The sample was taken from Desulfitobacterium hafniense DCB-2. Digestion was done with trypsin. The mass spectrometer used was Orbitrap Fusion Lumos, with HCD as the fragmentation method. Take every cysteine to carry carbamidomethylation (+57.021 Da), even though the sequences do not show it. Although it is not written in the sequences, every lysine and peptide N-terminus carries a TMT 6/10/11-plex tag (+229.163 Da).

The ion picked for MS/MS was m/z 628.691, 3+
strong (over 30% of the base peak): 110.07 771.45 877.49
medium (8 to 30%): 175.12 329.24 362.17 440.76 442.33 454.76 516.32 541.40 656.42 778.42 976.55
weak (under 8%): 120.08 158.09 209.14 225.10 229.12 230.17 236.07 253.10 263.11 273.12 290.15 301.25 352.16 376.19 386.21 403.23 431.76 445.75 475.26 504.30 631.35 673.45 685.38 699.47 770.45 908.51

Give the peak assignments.
y1+ +R at 175.12; y2+ +D at 290.15; y3+ +L at 403.23; y4+ +L at 516.32; y5+ +D at 631.35; y6+ +F at 778.42; y7+ +V at 877.49; y8+ +V at 976.55; b1+ +V at 329.24; b2+ +L at 442.33; b3+ +V at 541.40; b4+ +D at 656.42; b5+ +D at 771.45; b6+ +H at 908.51; b6++ at 454.76; b7++ +V at 504.30; y1-NH3+ at 158.09; y2-NH3+ at 273.12; y3-NH3+ at 386.21; b6-H2O++ at 445.75; a1+ at 301.25; int(DH-CO) at 225.10; int(DL) at 229.12; int(DH) at 253.10; int(FD) at 263.11; int(DHV) at 352.16; int(VFD) at 362.17; int(FDL) at 376.19; int(VFDL) at 475.26; imm. H at 110.07; imm. F at 120.08; cleaved tag at 230.17

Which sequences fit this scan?
  VLVDDHVVFDLLDR | near certain

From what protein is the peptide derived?
ATPase (Dhaf_3829, B8FRT5), residues 36 to 49.

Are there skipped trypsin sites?
None were missed.

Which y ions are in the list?
y1, y2, y3, y4, y5, y6, y7 and y8.

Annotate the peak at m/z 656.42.
Peak m/z 656.42 -> b4+: the first 4 residues (VLVD), charge 1+.